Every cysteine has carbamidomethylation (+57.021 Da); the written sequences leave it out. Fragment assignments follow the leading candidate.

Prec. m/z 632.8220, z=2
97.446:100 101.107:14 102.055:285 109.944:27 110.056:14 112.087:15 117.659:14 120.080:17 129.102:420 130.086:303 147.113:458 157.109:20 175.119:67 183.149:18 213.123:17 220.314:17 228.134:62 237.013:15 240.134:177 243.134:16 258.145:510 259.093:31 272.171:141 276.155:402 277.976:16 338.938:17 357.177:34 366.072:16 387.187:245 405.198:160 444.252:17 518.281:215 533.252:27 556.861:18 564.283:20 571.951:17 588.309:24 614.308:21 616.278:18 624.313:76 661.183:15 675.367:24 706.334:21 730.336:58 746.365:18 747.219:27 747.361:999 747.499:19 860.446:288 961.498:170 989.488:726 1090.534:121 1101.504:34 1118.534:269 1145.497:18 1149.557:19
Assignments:
747.361 → b7
989.488 → b9
258.145 → y2-H2O
147.113 → y1
129.102 → y1-H2O
276.155 → y2
130.086 → y1-NH3
860.446 → b8
102.055 → imm(E)
1118.534 → b10
387.187 → y3-H2O
518.281 → y4
961.498 → a9
405.198 → y3
1090.534 → y10-H2O
624.313 → precursor-NH3++
730.336 → b7-NH3
1101.504 → b10-NH3
259.093 → int(EE)
616.278 → y5-NH3
444.252 → b4
243.134 → int(IE)
112.087 → imm(R-NH3)
101.107 → imm(K)
What it could be:
#1 RLSSTSDIEEK (prob. 0.99)
PTMs: none
Precursor mass error: -1.0 ppm
From protein: Protein phosphatase 1 regulatory subunit 12B (Ppp1r12b, Q8BG95)
Location: 500-510
Organism: Mus musculus
Precursor neutral mass: 1263.629 Da
Residues whose order the peaks leave open: R1-S4, T5-D7

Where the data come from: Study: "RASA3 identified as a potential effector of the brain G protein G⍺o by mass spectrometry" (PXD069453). The sample comes from Mus musculus. Recorded for this sample: material: whole brain lysate immunoprecipitate; treatment: control IgG IP; extract: gel plug in-gel tryptic digest. Protease for the digest: trypsin. For these measurements the instrument was Q Exactive Plus and fragmentation was done by HCD.